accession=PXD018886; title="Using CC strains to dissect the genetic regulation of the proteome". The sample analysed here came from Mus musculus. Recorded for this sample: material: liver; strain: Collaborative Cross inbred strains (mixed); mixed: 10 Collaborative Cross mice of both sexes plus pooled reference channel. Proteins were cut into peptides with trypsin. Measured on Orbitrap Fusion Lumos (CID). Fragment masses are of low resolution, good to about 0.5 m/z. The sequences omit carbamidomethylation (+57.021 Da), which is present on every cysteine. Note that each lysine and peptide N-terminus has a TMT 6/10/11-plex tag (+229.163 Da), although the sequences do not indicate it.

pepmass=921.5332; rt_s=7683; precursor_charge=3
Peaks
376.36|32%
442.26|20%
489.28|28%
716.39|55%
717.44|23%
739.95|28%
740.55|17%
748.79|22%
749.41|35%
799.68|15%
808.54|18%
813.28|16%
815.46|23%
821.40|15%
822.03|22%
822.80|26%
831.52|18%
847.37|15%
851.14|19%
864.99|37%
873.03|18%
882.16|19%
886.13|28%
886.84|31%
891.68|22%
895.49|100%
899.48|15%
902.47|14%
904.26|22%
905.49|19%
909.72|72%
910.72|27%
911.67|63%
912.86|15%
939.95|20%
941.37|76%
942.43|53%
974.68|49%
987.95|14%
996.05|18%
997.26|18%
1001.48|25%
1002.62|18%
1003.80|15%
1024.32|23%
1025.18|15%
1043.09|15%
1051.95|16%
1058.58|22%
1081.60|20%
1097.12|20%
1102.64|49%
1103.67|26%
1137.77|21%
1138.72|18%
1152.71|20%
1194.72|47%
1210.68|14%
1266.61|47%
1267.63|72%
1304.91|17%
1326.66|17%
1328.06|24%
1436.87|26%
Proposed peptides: {"IVSINGQPLDGLSHTDAVNLLK": "almost certain"}
Formula: C117[13C]8H210N30[15N]2O37 | Mass error: +1.2 ppm | Explained intensity: 43% | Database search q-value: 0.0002 | Observed mass: 2761.578 Da | Residues whose order the peaks leave open: S3-G6, P8-D10, G11-L12, S13-H14, D16-A17, N19-L20
Annotation: 376.36 -> y1+ | 442.26 -> b2+ | 489.28 -> y2+ | 716.39 -> y4+ | 717.44 -> y4+ M+1 | 749.41 -> y12++ | 813.28 -> b6+ | 815.46 -> y5+ | 822.03 -> b14-H2O++ | 911.67 -> y15++ | 941.37 -> b7+ | 942.43 -> b7+ M+1 | 974.68 -> b17++ | 1001.48 -> y7+ | 1002.62 -> y7+ M+1 | 1024.32 -> b18++ | 1102.64 -> y8+ | 1103.67 -> y8+ M+1 | 1137.77 -> b20++ | 1210.68 -> y21++ | 1266.61 -> b10+ | 1326.66 -> y10+ | 1436.87 -> b12+